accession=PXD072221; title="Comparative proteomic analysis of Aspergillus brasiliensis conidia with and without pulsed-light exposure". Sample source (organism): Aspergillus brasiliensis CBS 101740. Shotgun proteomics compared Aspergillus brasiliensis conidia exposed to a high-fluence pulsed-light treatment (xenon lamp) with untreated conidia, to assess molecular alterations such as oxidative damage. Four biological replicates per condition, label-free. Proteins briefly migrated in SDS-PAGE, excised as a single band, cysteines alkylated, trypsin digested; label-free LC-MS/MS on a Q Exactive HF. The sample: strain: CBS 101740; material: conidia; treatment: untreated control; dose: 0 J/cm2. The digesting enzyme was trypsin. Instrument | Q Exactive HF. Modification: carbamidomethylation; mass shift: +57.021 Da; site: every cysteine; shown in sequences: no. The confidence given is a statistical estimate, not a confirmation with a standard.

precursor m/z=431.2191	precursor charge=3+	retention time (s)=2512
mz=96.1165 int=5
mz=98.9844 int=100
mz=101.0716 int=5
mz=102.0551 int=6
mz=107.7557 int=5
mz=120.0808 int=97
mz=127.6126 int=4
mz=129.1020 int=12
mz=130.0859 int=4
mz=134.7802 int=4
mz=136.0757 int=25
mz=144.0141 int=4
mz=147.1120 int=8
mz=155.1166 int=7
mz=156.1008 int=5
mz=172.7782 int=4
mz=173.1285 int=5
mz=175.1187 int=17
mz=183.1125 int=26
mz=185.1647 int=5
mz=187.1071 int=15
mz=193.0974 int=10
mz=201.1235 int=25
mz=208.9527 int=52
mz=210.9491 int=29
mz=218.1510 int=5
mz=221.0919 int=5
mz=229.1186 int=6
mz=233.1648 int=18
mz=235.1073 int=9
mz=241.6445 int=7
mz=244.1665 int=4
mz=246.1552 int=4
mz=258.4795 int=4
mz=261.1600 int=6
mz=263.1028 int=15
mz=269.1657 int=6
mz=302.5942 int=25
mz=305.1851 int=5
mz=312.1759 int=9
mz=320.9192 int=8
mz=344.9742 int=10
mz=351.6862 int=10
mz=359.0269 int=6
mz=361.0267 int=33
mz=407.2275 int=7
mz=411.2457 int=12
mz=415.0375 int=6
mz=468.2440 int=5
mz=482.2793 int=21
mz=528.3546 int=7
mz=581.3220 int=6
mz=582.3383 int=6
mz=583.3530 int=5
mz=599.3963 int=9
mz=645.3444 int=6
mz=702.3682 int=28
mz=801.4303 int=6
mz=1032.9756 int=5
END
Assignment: EVFDVGYAVHR, 0.99
Modified residues: none | Precursor error: -0.2 ppm | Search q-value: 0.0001 | Residues the ladder does not order: E1-V2, F3-D4
Annotation: 175.1187 [y1], 312.1759 [y2], 411.2457 [y3], 482.2793 [y4], 241.6445 [y4^2], 645.3444 [y5], 702.3682 [y6], 351.6862 [y6^2], 801.4303 [y7], 229.1186 [b2], 102.0551 [a1], 201.1235 [a2], 120.0808 [F immonium], 136.0757 [Y immonium]